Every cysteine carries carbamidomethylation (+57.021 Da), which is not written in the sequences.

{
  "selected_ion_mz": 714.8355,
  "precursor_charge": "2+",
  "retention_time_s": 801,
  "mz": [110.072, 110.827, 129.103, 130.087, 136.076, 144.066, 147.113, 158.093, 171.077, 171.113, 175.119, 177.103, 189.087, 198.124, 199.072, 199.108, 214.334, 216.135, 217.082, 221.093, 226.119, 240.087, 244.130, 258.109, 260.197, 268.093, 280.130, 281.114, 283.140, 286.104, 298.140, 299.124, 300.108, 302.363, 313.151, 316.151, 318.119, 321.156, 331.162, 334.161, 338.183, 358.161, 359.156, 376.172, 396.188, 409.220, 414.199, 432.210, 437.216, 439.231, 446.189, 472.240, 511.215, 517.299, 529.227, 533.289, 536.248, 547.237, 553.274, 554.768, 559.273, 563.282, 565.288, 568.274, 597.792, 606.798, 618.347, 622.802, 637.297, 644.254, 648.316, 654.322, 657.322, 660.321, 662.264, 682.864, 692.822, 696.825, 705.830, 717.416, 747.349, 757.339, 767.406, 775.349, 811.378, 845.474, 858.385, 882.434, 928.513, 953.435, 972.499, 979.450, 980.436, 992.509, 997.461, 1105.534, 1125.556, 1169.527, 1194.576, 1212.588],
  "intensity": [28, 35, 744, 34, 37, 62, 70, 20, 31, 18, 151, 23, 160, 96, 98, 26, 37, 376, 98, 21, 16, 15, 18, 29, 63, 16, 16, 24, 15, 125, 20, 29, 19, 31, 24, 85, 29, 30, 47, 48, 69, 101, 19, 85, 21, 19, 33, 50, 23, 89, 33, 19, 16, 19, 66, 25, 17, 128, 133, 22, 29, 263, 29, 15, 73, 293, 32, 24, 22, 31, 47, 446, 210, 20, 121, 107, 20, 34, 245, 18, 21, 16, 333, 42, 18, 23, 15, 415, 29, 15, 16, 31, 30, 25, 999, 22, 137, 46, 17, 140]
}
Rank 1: DTSKDDITNTYR, 99%
Modifications: none
Matched intensity: 71%
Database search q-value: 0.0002
Taxon: Legionella pneumophila
Neutral mass: 1427.656 Da
Cleavage: one end was not made by the enzyme
Fragment annotation:
y1: 175.119
y2: 338.183
y3: 439.231
y4: 553.274
y5: 654.322
y6: 767.406
y7: 882.434
y8: 997.461
y9: 1125.556
y9++: 563.282
y10: 1212.588
y10++: 606.798
y11++: 657.322
b2: 217.082
b4: 432.210
b5: 547.237
b6: 662.264
b7: 775.349
y1-NH3: 158.093
y2-NH3: 321.156
y4-NH3: 536.248
y5-NH3: 637.297
y8-H2O: 979.450
y8-NH3: 980.436
y9-NH3++: 554.768
y10-H2O: 1194.576
y10-H2O++: 597.792
y11-H2O++: 648.316
b2-H2O: 199.072
b3-H2O: 286.104
b4-H2O: 414.199
b5-H2O: 529.227
b6-H2O: 644.254
b7-H2O: 757.339
b8-H2O: 858.385
a2: 189.087
a7: 747.349
prec-H2O++: 705.830
SK-H2O internal: 198.124
SK internal: 216.135
KD internal: 244.130
SKD-H2O internal: 313.151
SKD internal: 331.162
KDD internal: 359.156
SKDD internal: 446.189
KDDI internal: 472.240
imm(Y): 136.076

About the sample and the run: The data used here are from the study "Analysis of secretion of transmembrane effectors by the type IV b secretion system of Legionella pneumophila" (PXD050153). Sample species: Legionella pneumophila. Digestion protease: trypsin. Fragmentation: HCD; instrument: Q Exactive.